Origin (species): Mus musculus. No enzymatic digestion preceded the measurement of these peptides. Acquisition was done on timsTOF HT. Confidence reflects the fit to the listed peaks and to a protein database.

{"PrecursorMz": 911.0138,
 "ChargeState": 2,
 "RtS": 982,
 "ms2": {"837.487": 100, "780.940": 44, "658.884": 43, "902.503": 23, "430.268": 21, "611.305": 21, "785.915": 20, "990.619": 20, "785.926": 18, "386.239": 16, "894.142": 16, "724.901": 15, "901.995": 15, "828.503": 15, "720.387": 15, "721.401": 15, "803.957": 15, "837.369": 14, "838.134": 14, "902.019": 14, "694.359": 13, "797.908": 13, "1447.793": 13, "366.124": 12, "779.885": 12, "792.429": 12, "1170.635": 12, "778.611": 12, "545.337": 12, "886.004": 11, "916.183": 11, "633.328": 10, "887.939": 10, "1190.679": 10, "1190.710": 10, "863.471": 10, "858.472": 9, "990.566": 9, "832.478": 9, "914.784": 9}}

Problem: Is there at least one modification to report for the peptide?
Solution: The answer is no.

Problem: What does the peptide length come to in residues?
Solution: Its length is 17 residues.

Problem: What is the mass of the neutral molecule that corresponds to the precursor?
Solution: The m/z less the proton mass (1.00728), all multiplied by 2, is 1820.013 Da.

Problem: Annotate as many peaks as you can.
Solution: 720.387 is y6, 990.566 is y9, 803.957 is y15++, 430.268 is b4, 658.884 is b13++, 1447.793 is b14, 780.940 is b15++, 837.487 is b16++, 1170.635 is b12-H2O, 901.995 is prec-H2O++, 902.503 is prec-NH3++

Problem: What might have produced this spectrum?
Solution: TLSKSDAKKAASKMLLE
Confidence: 98%
Also possible: none in contention